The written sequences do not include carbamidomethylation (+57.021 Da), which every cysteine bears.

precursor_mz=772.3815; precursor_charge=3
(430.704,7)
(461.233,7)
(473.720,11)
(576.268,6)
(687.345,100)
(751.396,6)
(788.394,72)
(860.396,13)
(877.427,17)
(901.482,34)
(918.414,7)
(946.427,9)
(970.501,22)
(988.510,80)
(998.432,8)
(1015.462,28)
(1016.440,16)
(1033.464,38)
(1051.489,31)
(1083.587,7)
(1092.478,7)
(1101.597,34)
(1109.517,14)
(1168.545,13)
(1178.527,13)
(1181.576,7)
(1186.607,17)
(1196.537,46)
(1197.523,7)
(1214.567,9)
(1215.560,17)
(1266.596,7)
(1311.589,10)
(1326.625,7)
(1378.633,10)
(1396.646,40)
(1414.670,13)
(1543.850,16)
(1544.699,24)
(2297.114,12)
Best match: QSNNKYAASSYLSLTPEQWK
How sure: 90%
Modifications: none
Monoisotopic mass: 2314.1230 Da
Matched intensity: 70%
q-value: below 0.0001
Order not shown by the fragments: Q1-A8, P16-K20
Fragment ions:
m/z 430.70: b8-NH3++
m/z 473.72: b9-H2O++
m/z 687.35: y5
m/z 788.39: y6
m/z 860.40: b8-NH3
m/z 877.43: b8
m/z 901.48: y7
m/z 946.43: b9-H2O
m/z 970.50: y8-H2O
m/z 988.51: y8
m/z 1033.46: b10-H2O
m/z 1051.49: b10
m/z 1083.59: y9-H2O
m/z 1101.60: y9
m/z 1196.54: b11-H2O
m/z 1197.52: b11-NH3
m/z 1214.57: b11
m/z 1396.65: b13-H2O
m/z 1414.67: b13

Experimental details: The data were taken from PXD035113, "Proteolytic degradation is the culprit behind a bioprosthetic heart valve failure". Sampled organism(s): Homo sapiens. The study asks which factors drive structural valve deterioration of bioprosthetic heart valves fixed with ethylene glycol diglycidyl ether (EGDE) instead of glutaraldehyde. Proteomes of EGDE-treated bioprosthetic valves explanted because of structural valve deterioration were compared with native aortic valves excised for calcific aortic valve disease. Proteolytic enzyme: trypsin. Instrument: maXis.